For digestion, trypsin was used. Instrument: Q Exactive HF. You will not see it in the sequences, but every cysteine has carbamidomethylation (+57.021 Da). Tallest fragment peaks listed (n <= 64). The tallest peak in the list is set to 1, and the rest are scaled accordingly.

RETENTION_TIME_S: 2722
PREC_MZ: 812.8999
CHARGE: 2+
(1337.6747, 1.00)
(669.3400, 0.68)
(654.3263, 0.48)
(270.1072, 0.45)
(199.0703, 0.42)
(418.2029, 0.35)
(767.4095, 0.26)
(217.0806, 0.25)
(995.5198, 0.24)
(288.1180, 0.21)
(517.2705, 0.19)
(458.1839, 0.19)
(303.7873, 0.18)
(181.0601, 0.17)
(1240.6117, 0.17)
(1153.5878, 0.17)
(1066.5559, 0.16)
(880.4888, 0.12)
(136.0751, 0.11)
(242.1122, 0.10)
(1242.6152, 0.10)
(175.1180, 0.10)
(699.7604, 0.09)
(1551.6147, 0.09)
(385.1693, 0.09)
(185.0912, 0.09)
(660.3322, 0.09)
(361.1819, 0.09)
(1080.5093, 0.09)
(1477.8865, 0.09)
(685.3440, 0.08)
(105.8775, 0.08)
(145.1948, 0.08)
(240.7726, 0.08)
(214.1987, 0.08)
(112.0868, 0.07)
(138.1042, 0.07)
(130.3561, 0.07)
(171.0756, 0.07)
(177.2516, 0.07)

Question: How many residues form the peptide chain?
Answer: 16 residues.

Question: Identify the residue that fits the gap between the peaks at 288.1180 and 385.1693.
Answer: Taking the difference yields 97.0513, in agreement with proline (P), residue mass 97.0528.

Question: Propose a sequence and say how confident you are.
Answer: [Acetyl]-SSAPSSADLLHVGGER
Est. probability: 0.99

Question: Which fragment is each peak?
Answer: 112.0868: R-NH3 immonium, 175.1180: y1, 185.0912: int PS, 199.0703: b2-H2O, 217.0806: b2, 270.1072: b3-H2O, 288.1180: b3, 361.1819: y3, 385.1693: b4, 418.2029: y4, 458.1839: int PSSAD, 517.2705: y5, 654.3263: y6, 660.3322: y13-H2O^2+, 669.3400: y13^2+, 767.4095: y7, 880.4888: y8, 995.5198: y9, 1066.5559: y10, 1153.5878: y11, 1240.6117: y12, 1337.6747: y13

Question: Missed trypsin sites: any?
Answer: Missed sites: 0.

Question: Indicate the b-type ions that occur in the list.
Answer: b2, b3 and b4.